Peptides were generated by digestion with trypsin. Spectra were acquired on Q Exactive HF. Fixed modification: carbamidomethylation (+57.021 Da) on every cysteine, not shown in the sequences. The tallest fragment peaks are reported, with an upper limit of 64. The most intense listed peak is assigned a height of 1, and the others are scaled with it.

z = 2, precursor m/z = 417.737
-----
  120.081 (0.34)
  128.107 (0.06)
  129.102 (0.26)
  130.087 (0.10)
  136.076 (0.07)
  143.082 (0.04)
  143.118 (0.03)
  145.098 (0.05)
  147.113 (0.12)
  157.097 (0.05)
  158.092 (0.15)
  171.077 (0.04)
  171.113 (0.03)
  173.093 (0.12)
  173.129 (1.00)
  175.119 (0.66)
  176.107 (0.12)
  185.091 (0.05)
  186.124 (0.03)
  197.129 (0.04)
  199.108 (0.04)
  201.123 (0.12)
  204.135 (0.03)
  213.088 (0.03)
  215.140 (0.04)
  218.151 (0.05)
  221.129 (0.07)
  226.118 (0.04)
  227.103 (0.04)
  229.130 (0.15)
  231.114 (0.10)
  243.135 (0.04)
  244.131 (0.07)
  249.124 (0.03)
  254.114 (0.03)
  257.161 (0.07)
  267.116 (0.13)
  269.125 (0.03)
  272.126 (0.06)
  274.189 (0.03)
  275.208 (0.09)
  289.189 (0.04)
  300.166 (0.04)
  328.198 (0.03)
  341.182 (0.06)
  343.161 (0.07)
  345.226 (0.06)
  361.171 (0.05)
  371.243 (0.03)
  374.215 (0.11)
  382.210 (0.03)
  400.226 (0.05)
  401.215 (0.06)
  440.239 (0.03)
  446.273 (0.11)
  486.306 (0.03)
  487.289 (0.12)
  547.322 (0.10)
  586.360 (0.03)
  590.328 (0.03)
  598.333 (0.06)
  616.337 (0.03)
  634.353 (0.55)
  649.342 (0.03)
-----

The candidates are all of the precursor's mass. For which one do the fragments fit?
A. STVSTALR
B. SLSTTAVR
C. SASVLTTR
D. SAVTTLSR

B, that is, SLSTTAVR. b and y ions matched: 3 for A, 7 for B, 2 for C and 2 for D.

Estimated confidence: 99%
Identified fragments: 175.119: y1, 274.189: y2, 345.226: y3, 446.273: y4, 547.322: y5, 634.353: y6, 201.123: b2, 158.092: y1-NH3, 257.161: y2-NH3, 328.198: y3-NH3, 616.337: y6-H2O, 173.129: a2, 143.118: AV-CO internal, 145.098: TA-CO internal, 171.113: AV internal, 173.093: TA internal, 361.171: STTA internal